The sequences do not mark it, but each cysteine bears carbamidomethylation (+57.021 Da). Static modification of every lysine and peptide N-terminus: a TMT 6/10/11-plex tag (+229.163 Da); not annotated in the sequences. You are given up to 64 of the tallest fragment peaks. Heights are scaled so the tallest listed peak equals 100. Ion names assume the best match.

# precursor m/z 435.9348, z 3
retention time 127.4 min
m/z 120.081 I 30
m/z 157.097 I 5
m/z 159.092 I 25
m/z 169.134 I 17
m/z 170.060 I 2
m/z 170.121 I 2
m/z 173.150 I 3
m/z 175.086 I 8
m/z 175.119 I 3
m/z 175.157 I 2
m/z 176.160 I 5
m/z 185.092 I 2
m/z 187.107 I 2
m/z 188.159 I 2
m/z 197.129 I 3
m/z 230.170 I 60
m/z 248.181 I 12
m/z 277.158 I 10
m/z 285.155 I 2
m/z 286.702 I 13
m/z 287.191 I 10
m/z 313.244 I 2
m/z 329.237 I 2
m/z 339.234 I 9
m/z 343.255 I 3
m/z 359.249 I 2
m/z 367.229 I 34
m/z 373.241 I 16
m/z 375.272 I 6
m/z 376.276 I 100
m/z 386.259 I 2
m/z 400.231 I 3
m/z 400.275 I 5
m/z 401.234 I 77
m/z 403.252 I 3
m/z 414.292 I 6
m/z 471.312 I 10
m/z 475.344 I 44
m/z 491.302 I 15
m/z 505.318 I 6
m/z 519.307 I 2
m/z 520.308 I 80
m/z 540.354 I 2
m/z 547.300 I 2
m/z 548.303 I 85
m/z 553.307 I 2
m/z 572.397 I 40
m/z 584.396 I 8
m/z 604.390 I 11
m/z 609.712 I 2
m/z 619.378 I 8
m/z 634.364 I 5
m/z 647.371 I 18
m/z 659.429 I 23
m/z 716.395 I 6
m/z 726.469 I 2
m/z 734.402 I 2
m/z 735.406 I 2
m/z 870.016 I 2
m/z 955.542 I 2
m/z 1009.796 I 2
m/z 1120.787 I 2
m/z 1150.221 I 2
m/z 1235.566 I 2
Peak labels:
  120.081 F immonium
  157.097 int SP-CO
  169.134 int PV-CO
  185.092 int SP
  187.107 int VS
  197.129 int PV
  230.170 tag ion
  286.702 y3++
  287.191 b1
  359.249 y1-NH3
  373.241 a2
  376.276 y1
  401.234 b2
  475.344 y2
  520.308 a3
  548.303 b3
  572.397 y3
  619.378 a4
  647.371 b4
  659.429 y4
  716.395 b5-H2O
  734.402 b5
Top hit: GNFVSPVK
Match confidence: 99%
Modified residues: only the fixed ones; Formula: C55[13C]8H102N12[15N]2O15; Backbone bonds with an ion: 7 of 7; Measured neutral mass: 1304.783 Da; Stretches of unproven order: none

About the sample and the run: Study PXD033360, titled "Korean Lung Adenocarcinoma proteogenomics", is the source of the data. The origin of the sample is Homo sapiens. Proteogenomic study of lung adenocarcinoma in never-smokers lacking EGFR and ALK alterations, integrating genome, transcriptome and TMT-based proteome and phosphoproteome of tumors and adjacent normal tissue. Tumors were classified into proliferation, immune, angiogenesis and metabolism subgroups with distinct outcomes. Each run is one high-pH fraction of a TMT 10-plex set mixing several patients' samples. Conditions of this sample: material: lung tissue; clinical group: never-smoker lung adenocarcinoma without EGFR or ALK alteration; extract: tryptic peptides, high-pH reversed-phase fraction, global proteome; fraction: 18. Proteolysis was carried out with trypsin. The measurements used Q Exactive as the mass spectrometer and HCD for fragmentation.